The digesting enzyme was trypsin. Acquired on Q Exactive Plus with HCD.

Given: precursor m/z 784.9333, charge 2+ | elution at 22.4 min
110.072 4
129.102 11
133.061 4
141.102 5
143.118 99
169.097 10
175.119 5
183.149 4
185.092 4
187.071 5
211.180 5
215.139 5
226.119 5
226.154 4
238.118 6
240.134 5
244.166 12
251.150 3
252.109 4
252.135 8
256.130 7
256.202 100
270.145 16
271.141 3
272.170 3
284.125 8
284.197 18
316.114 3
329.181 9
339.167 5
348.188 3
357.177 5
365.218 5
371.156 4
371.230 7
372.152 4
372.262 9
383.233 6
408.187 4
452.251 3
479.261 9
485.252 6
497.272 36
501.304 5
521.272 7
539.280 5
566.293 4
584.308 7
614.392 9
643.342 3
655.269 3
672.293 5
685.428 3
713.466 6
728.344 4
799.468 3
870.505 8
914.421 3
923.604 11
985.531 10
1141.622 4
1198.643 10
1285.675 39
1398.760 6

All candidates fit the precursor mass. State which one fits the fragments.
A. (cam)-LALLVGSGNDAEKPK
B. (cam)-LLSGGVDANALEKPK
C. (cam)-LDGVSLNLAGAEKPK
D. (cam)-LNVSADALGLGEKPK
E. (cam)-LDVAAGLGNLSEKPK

(cam)-LLSGGVDANALEKPK, option B.

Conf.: 85%
Peaks accounted for: 129.102 -> y1-H2O; 143.118 -> a1; 187.071 -> internal DA; 226.154 -> y2-H2O; 244.166 -> y2; 256.202 -> a2; 284.197 -> b2; 371.230 -> b3; 372.152 -> internal DANA; 372.262 -> y3; 501.304 -> y4; 614.392 -> y5; 643.342 -> y13^2; 685.428 -> y6; 799.468 -> y7; 870.505 -> y8; 985.531 -> y9; 1141.622 -> y11; 1198.643 -> y12; 1285.675 -> y13; 1398.760 -> y14